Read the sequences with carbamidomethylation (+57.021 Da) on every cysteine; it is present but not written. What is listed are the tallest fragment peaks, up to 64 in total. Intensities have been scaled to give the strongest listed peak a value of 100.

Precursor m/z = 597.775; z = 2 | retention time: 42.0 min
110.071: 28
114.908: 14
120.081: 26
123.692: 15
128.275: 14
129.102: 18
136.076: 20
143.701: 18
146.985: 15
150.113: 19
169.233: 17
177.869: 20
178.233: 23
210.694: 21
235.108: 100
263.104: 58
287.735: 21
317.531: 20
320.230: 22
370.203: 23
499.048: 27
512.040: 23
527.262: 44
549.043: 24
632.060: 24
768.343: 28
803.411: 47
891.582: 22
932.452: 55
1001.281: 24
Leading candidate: DFEYLHENK
P(correct): 90%
Modified residues: none; Chemical formula: C54H75N13O18; Theoretical neutral mass: 1193.5353 Da; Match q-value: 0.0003; From protein: Erythrocyte membrane-associated antigen, putative (PBANKA_0801200, A0A509AI48)
Peaks accounted for: {"527.262": "y4", "803.411": "y6", "932.452": "y7", "263.104": "b2", "129.102": "y1-18", "235.108": "a2", "110.071": "immonium H", "120.081": "immonium F", "136.076": "immonium Y"}

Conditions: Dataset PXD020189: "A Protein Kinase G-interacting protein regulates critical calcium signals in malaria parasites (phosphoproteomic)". Source species: Plasmodium berghei ANKA. The sample: strain: ANKA. Digested with trypsin. Spectrometer: Orbitrap Fusion Lumos.